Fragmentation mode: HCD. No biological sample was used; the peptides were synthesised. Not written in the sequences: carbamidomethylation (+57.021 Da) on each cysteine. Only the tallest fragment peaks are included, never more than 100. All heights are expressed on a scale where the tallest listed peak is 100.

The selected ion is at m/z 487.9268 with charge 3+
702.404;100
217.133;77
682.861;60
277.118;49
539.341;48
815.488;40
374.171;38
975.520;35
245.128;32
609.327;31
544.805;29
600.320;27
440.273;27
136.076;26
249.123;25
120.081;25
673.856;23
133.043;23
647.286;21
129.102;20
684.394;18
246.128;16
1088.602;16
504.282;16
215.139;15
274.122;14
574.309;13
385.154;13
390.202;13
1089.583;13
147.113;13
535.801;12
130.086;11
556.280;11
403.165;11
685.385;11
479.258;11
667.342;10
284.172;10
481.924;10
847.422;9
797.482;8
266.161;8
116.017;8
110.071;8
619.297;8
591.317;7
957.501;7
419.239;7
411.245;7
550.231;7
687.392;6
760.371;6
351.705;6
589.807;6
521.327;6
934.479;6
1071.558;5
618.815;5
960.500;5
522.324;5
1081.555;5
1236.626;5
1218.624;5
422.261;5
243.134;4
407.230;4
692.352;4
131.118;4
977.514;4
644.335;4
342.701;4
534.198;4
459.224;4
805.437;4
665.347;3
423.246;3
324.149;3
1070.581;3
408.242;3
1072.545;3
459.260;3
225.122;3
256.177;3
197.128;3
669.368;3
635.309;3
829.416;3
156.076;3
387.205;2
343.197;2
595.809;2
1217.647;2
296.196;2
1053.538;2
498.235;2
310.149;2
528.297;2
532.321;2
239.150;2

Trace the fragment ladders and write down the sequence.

Charge 3+ and m/z 487.9268 put the neutral mass of the precursor at 1460.759 Da.

Take water plus a proton (19.018) as the start and read the y series from the C-terminus:
y1 147.113: +128.095 = K
y2 284.172: +137.059 = H
y3 440.273: +156.101 = R
y4 539.341: +99.068 = V
y5 702.404: +163.063 = Y
y6 815.488: +113.084 = L/I
y7 975.520: +160.032 = C(+57.02)
y8 1088.602: +113.082 = L/I
y9 1217.647: +129.045 = E
Subtracting the last y ion from MH+: 244.12 = possibly F + P, or L/I + M

b series | from N-terminus | start H+ (1.007):
b2 245.128: +244.121 = possibly F + P, or L/I + M
b3 374.171: +129.043 = E
b5 647.286: +273.115 = possibly C(+57.02) + L/I, or S + W
b6 760.371: +113.085 = L/I

That gives <244.121>ELCLYVRHK; these steps do not settle the rest. L = Leu or Ile.

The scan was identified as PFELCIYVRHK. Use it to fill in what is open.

PF accounts for the 244.121 gap (calc. 244.121).
Its calculated mass is 1460.760 Da, and the precursor gives 1460.759.

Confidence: 0.99
Peak annotations: 147.113 = y1, 284.172 = y2, 440.273 = y3, 539.341 = y4, 702.404 = y5, 351.705 = y5++, 815.488 = y6, 975.520 = y7, 1088.602 = y8, 544.805 = y8++, 1217.647 = y9, 609.327 = y9++, 682.861 = y10++, 245.128 = b2, 374.171 = b3, 647.286 = b5, 760.371 = b6, 589.807 = b9++, 129.102 = y1-H2O, 130.086 = y1-NH3, 266.161 = y2-H2O, 422.261 = y3-H2O, 423.246 = y3-NH3, 521.327 = y4-H2O, 685.385 = y5-NH3, 343.197 = y5-NH3++, 600.320 = y9-H2O++, 673.856 = y10-H2O++, 217.133 = a2, 481.924 = precursor-H2O+++, 215.139 = internal EL-CO, 225.122 = internal EL-H2O, 243.134 = internal EL, 246.128 = internal LC-CO, 249.123 = internal FE-CO, 256.177 = internal VR, 274.122 = internal LC, 277.118 = internal FE, 385.154 = internal ELC-H2O, 387.205 = internal LCI, 390.202 = internal FEL, 403.165 = internal ELC, 419.239 = internal YVR, 532.321 = internal IYVR, 550.231 = internal FELC, 110.071 = imm H, 120.081 = imm F, 133.043 = imm C(cam), 136.076 = imm Y